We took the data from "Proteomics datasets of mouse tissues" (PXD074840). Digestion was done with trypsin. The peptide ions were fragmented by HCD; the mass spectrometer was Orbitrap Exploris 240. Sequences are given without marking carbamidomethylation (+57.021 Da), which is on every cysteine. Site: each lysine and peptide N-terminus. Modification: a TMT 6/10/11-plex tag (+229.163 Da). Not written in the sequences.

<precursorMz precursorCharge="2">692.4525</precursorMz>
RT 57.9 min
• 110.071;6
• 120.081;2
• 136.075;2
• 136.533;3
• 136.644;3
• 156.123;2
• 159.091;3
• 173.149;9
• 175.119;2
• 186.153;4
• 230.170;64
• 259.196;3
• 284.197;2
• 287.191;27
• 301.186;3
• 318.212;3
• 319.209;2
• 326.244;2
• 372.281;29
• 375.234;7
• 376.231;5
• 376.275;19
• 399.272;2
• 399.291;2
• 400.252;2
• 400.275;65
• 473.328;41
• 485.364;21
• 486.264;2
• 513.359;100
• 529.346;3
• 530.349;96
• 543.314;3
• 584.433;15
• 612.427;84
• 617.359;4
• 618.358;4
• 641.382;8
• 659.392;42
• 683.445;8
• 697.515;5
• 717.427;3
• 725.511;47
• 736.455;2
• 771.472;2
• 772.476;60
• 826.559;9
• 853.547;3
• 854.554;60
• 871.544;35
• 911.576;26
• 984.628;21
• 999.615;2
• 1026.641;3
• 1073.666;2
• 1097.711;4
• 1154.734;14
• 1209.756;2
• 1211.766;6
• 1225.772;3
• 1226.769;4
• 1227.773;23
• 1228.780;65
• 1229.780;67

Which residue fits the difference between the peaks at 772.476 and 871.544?
The separation is 99.068, consistent with valine (V) at residue mass 99.068.

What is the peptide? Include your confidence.
GLLVLEGPK (very high)

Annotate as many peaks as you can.
  230.170 intact tag
  259.196 a1
  287.191 b1
  326.244 LLV internal
  372.281 a2
  376.275 y1
  400.275 b2
  473.328 y2
  485.364 a3
  513.359 b3
  530.349 y3
  584.433 a4
  612.427 b4
  641.382 y4-18
  659.392 y4
  683.445 parent-18^2
  697.515 a5
  725.511 b5
  772.476 y5
  826.559 a6
  854.554 b6
  871.544 y6
  911.576 b7
  984.628 y7
  1097.711 y8

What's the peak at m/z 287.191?
The signal at m/z 287.191 is annotated b1: the first residue (G), charge 1+.

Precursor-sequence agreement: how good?
That is an error of +0.1 ppm, since the calculated m/z is 692.4524.

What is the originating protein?
Cytochrome P450 4B1 (Cyp4b1, Q64462), residues 125 to 133.